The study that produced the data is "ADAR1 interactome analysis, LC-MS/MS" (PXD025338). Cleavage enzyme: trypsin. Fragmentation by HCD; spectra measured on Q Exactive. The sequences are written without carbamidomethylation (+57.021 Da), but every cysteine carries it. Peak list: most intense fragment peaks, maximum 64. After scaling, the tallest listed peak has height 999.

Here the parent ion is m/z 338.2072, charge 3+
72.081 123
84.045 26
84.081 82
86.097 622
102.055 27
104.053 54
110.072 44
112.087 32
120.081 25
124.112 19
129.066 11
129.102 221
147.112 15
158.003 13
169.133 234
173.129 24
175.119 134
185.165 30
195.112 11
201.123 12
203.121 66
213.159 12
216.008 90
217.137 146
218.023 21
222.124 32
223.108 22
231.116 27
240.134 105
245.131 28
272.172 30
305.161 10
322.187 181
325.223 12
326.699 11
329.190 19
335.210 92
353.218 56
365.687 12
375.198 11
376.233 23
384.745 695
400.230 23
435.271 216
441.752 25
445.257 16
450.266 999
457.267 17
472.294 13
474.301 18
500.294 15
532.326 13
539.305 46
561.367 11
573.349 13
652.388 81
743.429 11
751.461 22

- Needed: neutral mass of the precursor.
  1011.600 Da, the result of (m/z minus 1.00728) times 3.

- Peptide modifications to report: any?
  No, there is none to report.

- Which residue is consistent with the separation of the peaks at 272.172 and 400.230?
  Gap of 128.058 observed, consistent with residue mass 128.059 for glutamine (Q).

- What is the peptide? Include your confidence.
  LMVLRQPR
Assignment confidence: 99%

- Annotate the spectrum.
  450.266 y7++, 384.745 y6++, 86.097 imm(L/I), 217.137 a2, 175.119 y1, 72.081 imm(V), 335.210 y5++, 652.388 y5-NH3, 203.121 int MV-CO, 104.053 imm(M), 539.305 y4-NH3, 112.087 imm(R-NH3), 272.172 y2, 185.165 int VL-CO, 245.131 b2, 231.116 int MV, 84.045 imm(Q-NH3), 441.752 y7-NH3++, 400.230 y3, 376.233 y6-NH3++, 751.461 y6-NH3, 213.159 int VL, 326.699 y5-NH3++

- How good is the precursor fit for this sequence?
  By calculation the m/z is 338.2077, which means an error of -1.4 ppm.

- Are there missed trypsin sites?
  1 left uncut: after R5.